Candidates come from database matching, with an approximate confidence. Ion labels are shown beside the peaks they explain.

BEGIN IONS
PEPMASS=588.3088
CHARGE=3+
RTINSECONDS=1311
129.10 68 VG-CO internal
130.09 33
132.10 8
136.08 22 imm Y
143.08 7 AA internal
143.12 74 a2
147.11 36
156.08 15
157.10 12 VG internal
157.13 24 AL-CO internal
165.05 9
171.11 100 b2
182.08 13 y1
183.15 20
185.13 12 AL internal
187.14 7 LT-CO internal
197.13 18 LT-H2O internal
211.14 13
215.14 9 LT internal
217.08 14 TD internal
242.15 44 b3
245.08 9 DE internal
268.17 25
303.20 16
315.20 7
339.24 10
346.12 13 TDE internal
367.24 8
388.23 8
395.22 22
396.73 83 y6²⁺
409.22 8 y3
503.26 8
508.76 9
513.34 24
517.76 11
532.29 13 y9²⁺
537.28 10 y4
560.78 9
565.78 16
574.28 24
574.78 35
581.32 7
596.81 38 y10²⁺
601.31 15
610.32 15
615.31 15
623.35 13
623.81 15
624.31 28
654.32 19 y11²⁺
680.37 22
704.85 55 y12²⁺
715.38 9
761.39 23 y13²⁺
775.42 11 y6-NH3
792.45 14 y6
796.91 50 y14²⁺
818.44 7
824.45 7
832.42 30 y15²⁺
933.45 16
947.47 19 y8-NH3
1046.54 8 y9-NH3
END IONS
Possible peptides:
- VAALTDEVGDVRQRAY 0.99
Mods: none; Matched intensity: 61%; Backbone bonds with an ion: 11 of 15; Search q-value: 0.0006; Protein match: HEAT repeat domain-containing protein (NITMOv2_4495, A0A0K2GJ17); Location: 136-151; Organism: Nitrospira moscoviensis; Observed mass: 1761.905 Da; Residues the ladder does not order: V8-D10, V11-R12, R14-A15

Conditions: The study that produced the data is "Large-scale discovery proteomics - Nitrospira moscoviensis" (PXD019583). The sample material stems from Nitrospira moscoviensis. The proteins were cleaved with chymotrypsin. Tandem mass spectra were obtained on Q Exactive.